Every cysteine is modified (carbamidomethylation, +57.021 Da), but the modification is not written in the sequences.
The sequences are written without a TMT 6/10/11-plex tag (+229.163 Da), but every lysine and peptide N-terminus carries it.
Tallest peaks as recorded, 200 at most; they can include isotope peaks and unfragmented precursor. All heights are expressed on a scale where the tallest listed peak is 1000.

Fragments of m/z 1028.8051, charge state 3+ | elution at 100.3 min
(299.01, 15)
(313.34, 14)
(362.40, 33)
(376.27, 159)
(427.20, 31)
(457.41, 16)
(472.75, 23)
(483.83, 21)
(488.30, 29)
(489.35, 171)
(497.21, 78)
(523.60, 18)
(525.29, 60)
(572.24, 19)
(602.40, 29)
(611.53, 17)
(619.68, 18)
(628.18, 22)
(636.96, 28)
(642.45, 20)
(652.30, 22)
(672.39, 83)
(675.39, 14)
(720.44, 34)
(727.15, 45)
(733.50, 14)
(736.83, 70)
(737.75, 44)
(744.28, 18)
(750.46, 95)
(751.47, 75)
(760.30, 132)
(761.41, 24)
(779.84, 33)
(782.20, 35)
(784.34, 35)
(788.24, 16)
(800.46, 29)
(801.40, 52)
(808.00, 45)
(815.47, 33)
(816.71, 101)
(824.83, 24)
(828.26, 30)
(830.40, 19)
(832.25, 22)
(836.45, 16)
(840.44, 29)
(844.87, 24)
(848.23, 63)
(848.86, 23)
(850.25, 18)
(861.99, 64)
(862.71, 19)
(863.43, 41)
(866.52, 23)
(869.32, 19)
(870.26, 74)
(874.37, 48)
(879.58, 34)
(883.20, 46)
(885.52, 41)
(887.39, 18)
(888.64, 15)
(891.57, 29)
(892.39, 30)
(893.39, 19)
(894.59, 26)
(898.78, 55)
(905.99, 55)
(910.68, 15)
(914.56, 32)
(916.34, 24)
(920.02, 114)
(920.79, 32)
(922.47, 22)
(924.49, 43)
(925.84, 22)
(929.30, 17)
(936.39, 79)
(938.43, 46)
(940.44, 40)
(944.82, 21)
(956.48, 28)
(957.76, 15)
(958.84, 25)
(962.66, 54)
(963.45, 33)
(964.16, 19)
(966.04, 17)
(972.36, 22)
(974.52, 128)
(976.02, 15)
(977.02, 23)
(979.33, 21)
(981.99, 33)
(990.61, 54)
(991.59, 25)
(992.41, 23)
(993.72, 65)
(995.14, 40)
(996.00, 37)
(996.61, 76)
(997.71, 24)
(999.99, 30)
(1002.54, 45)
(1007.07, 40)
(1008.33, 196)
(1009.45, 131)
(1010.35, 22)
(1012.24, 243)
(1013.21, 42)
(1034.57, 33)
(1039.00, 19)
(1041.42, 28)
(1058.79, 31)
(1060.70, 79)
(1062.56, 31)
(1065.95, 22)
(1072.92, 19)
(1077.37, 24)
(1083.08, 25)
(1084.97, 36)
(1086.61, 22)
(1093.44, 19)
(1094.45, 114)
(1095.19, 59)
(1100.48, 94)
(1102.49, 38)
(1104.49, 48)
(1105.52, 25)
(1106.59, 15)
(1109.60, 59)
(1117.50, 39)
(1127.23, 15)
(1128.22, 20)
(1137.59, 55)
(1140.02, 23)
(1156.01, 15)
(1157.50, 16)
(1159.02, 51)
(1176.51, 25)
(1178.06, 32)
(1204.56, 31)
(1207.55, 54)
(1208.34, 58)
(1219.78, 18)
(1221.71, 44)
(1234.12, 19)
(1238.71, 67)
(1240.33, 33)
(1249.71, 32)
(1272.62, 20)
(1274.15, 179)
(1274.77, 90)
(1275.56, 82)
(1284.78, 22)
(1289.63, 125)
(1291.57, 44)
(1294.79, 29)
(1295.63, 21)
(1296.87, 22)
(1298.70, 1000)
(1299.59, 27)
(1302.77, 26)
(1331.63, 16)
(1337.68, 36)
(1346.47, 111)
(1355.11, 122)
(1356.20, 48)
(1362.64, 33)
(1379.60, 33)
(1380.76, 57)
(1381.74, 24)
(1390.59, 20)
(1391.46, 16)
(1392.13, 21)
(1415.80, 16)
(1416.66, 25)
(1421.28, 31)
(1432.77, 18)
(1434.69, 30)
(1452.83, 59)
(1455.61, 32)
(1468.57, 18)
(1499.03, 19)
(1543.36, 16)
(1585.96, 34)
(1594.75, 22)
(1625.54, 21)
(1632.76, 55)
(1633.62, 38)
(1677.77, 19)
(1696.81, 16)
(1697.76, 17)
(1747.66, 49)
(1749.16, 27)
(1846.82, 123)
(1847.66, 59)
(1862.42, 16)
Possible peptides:
1) DQQAEDDEDDELDVTEEENFLK, 99%
Modified residues: only the fixed ones | Formula: C123[13C]8H200N28[15N]2O55 | Theoretical neutral mass: 3083.3984 Da | Mass error: -1.6 ppm | Backbone bonds with an ion: 12 of 21 | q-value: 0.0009 | Taxon: Homo sapiens
Peak labels: 376.27 y1+; 489.35 y2+; 750.46 y4+; 879.58 y5+; 1137.59 y7+; 1238.71 y8+; 1337.68 y9+; 1452.83 y10+; 1084.97 y16++; 672.39 b4+; 801.40 b5+; 916.34 b6+; 760.30 b11++; 1632.76 b12+; 816.71 b12++; 1747.66 b13+; 1846.82 b14+; 974.52 b15++; 1298.70 b20++; 1355.11 b21++; 1434.69 y10-H2O+; 784.34 b5-NH3+; 1094.45 b17-H2O++; 1289.63 b20-H2O++; 1346.47 b21-H2O++ or b21-NH3++; 1633.62 b12+ isotope; 1847.66 b14+ isotope

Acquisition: The material is from Homo sapiens. Sample details: fraction: 2. Peptides were produced with trypsin as the protease. MS2 spectra: CID, acquired on Orbitrap Fusion Lumos. Low-resolution MS/MS; allow 0.5 m/z on fragment masses.